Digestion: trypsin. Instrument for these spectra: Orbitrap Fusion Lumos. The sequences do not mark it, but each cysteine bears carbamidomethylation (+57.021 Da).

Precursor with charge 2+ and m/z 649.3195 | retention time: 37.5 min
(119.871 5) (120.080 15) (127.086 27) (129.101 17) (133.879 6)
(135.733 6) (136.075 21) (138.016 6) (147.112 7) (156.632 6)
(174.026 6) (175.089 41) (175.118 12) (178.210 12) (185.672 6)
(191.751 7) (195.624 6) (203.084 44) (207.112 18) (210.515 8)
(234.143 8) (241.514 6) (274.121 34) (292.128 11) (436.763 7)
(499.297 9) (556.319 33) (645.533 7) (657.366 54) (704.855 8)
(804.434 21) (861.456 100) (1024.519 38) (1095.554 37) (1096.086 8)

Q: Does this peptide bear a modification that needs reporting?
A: No, none to report.

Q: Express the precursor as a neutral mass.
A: Applying (m/z − 1.00728) × 2 yields 1296.624 Da.

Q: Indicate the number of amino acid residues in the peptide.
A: 12 residues long.

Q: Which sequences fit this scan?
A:
- AMAYGFTGPNLR - 99%

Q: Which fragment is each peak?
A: 175.118 y1, 499.297 y4, 556.319 y5, 657.366 y6, 804.434 y7, 861.456 y8, 1024.519 y9, 1095.554 y10, 203.084 b2, 274.121 b3, 175.089 a2, 292.128 internal AYG, 120.080 imm(F), 136.075 imm(Y)

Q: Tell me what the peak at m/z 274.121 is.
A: m/z 274.121 represents b3, namely the first 3 residues (AMA), charge 1+.

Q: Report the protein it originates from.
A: NADH-quinone oxidoreductase subunit D (nuoD, A5FKI7), residues 231 to 242.

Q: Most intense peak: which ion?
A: That peak, m/z 861.456, is y8: the last 8 residues (GFTGPNLR), charge 1+.

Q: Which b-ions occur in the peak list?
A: b2 and b3.